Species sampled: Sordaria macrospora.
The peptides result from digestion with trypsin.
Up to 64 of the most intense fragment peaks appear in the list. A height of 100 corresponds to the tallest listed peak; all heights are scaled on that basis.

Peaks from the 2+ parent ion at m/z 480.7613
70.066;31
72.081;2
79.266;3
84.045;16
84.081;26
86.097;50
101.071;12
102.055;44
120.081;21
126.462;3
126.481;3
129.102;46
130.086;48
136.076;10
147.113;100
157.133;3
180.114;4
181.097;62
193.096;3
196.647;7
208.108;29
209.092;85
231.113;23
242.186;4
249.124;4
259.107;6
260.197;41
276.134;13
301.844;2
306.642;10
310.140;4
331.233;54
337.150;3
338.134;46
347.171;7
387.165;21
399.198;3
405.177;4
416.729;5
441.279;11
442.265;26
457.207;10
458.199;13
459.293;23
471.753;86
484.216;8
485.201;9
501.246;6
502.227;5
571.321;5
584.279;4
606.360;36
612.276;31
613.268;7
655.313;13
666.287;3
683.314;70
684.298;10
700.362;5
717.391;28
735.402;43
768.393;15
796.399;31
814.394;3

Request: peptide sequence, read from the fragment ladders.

The 2+ precursor at m/z 480.7613 corresponds to a neutral mass of 959.508 Da.

With water plus a proton (19.018) as the starting point, the y ladder from the C-terminus reads:
y1 147.113: +128.095 = K
y2 260.197: +113.084 = L/I
y3 331.233: +71.036 = A
y4 459.293: +128.060 = Q
y5 606.360: +147.067 = F
y6 735.402: +129.042 = E
End of the y ladder to MH+: 225.11 = tentatively P + Q, order unknown

These singly charged ions give only part of the sequence: (225.11 Da)EFQALK. Any L could be I.

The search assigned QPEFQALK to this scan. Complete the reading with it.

225.11 Da is QP, whose residues add up to 225.111.
Calculated mass 959.508 Da; observed 959.508 Da.

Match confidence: 99%
Peaks accounted for: 147.113: y1 | 471.753: precursor-H2O^2 | 209.092: b2-NH3 | 683.314: b6-H2O | 331.233: y3 | 86.097: imm. L/I | 130.086: y1-NH3 | 129.102: y1-H2O | 338.134: b3-NH3 | 102.055: imm. E | 735.402: y6 | 260.197: y2 | 606.360: y5 | 796.399: b7-H2O | 612.276: b5-H2O | 70.066: imm. P | 208.108: b2-H2O | 717.391: y6-H2O | 84.081: imm. K-NH3 | 442.265: y4-NH3 | 459.293: y4 | 387.165: internal EFQ-H2O | 120.081: imm. F | 84.045: imm. E-H2O | 276.134: internal FQ | 101.071: a1 | 441.279: y4-H2O | 684.298: b6-NH3 | 485.201: b4-NH3 | 484.216: b4-H2O | 347.171: internal FQA | 502.227: b4 | 416.729: y7^2 | 405.177: internal EFQ | 242.186: y2-H2O | 337.150: b3-H2O